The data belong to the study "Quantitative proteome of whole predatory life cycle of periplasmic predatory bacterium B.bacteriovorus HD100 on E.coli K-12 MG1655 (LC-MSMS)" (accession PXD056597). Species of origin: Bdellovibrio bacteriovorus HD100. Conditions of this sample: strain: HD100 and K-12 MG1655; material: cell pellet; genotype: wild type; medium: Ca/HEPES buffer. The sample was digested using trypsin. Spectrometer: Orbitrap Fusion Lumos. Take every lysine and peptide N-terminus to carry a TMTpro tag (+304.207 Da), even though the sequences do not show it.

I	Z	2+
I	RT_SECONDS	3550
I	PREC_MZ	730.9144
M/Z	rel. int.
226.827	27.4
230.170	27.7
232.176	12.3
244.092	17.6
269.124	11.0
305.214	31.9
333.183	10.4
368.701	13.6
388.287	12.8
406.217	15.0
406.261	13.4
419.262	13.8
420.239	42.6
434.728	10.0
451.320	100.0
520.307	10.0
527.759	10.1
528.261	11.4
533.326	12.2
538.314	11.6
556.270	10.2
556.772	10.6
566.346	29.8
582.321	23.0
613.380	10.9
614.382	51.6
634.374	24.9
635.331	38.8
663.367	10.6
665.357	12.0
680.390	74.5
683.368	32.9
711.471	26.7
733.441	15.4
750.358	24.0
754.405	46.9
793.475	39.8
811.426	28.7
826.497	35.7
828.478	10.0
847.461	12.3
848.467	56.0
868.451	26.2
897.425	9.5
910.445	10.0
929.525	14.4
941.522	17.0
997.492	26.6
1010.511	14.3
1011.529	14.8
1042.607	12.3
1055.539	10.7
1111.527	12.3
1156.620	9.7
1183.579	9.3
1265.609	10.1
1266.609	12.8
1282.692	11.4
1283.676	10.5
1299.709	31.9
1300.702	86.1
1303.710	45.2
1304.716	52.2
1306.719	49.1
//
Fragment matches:
- 305.214: intact tag
- 451.320: y1
- 520.307: b2
- 635.331: b3
- 711.471: y3
- 750.358: b4
- 826.497: y4
- 897.425: b5
- 941.522: y5
- 1010.511: b6
Best hit: NTDDFLK 99%
PTMs: only the fixed ones
Calculated monoisotopic mass: 1459.8168 Da
Mass error: -1.7 ppm
Matched intensity: 20%
Cleavages seen: 5 of 6
From protein: Uncharacterized protein (B9G79_09905, A0A1Z3N8R1)
Residues: 20-26
Stretches of unproven order: N1-T2
Another precursor seems to contribute: NYTAGGEGGATLINDK, charge 3, m/z 730.39; its peaks: y2 566.346, b2 582.321, y3 680.390, b3 683.368, b4 754.405, y4 793.475, b5 811.426, b6 868.451, b7 997.492, b9 1111.527